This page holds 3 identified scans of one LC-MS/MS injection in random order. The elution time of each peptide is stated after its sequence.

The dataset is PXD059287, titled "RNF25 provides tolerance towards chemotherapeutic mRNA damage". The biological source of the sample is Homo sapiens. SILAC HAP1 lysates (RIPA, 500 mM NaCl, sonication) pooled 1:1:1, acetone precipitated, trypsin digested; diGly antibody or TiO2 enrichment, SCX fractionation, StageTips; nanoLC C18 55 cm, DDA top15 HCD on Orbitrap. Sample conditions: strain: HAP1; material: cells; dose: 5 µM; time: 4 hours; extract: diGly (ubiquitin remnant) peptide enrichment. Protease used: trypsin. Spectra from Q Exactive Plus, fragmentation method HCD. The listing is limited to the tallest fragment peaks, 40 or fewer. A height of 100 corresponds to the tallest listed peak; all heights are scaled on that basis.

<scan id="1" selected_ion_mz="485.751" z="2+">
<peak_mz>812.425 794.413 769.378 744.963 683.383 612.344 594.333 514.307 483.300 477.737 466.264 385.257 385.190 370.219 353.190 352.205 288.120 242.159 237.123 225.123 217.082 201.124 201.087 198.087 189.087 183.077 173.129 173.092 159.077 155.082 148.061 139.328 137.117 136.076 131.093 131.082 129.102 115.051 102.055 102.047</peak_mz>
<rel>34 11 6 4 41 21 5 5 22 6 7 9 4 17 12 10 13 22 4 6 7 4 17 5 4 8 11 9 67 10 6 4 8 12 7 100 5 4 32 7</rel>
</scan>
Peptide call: SAEAELQSK(+8.01) (confident)
Peak annotations:
immonium E 102.055
a2 131.082
y1-18 137.117
b2 159.077
int AE-28 173.092
int AE-18 183.077
int AE 201.087
y2 242.159
b3 288.120
y3-18 352.205
y3-17 353.190
y3 370.219
y4 483.300
y5-18 594.333
y5 612.344
y6 683.383
y7-18 794.413
y7 812.425
RT (min): 20.4

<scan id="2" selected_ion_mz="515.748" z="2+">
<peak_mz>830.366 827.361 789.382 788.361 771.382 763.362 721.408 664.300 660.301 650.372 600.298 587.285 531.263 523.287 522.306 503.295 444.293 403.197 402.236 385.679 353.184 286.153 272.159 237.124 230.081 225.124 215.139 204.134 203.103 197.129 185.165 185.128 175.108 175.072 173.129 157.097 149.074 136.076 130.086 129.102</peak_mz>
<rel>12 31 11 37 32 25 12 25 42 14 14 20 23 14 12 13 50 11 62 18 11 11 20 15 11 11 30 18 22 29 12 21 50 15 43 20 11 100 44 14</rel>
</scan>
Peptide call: ELQEQMSR(+10.01) (confident)
Peak annotations:
y1 185.128
a2 215.139
b2-18 225.124
y2 272.159
b3-18 353.184
y6-18^2 385.679
y3 403.197
y4 531.263
y5 660.301
y6 788.361
RT (min): 23.3

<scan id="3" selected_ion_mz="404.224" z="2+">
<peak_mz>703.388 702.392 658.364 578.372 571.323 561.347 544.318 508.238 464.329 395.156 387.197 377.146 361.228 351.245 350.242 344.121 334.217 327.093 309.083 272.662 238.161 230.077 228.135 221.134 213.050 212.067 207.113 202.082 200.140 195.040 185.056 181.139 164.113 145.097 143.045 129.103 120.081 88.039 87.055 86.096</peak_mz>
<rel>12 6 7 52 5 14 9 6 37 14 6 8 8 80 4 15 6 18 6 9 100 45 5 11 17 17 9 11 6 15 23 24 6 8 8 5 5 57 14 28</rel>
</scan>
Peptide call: DNNLLGR(+6.02) (confident)
Peak annotations:
immonium L/I 86.096
immonium N 87.055
a1 88.039
y1-17 164.113
y1 181.139
int NL-28 200.140
a2 202.082
b2-18 212.067
b2-17 213.050
y2-17 221.134
int NL 228.135
b2 230.077
y2 238.161
b3-17 327.093
y3-17 334.217
b3 344.121
y3 351.245
y4 464.329
y5-17 561.347
y5 578.372
RT (min): 31.6